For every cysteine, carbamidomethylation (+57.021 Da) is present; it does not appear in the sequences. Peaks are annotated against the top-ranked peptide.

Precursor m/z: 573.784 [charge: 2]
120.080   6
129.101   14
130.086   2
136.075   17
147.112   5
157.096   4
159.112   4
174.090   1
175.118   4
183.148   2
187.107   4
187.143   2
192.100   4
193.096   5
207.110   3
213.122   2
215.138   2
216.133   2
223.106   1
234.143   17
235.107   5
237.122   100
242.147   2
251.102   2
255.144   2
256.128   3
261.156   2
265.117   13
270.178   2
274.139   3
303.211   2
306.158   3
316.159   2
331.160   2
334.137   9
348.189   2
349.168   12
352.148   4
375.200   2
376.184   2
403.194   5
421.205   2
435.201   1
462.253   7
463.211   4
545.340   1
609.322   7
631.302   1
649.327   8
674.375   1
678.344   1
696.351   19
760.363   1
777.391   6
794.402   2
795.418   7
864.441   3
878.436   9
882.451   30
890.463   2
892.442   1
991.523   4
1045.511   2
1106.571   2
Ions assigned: imm. F at 120.080 | y1-H2O at 129.101 | y1-NH3 at 130.086 | imm. Y at 136.075 | y1 at 147.112 | int(SV-CO) at 159.112 | int(SV) at 187.107 | int(SF-CO) at 207.110 | y2-H2O at 216.133 | int(YS-CO) at 223.106 | y2 at 234.143 | int(SF) at 235.107 | a2 at 237.122 | int(YS) at 251.102 | int(SVS-H2O) at 256.128 | int(FL) at 261.156 | b2 at 265.117 | int(SVS) at 274.139 | y3-H2O at 331.160 | b3-H2O at 334.137 | int(SFL) at 348.189 | y3 at 349.168 | b3 at 352.148 | int(FLD) at 376.184 | int(SVSF) at 421.205 | y4 at 462.253 | y5 at 609.322 | y6-H2O at 678.344 | y6 at 696.351 | y7 at 795.418 | y8-H2O at 864.441 | y8 at 882.451 | y9 at 1045.511
Sequence: TYSVSFLDSK
Probability correct: 99%
Elemental formula: C52H79N11O18 | Calculated monoisotopic mass: 1145.5605 Da | Matched intensity: 78% | Measured neutral mass: 1145.553 Da

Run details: Digestion was done with trypsin. The mass spectrometer used was Orbitrap Exploris 480, with HCD as the fragmentation method.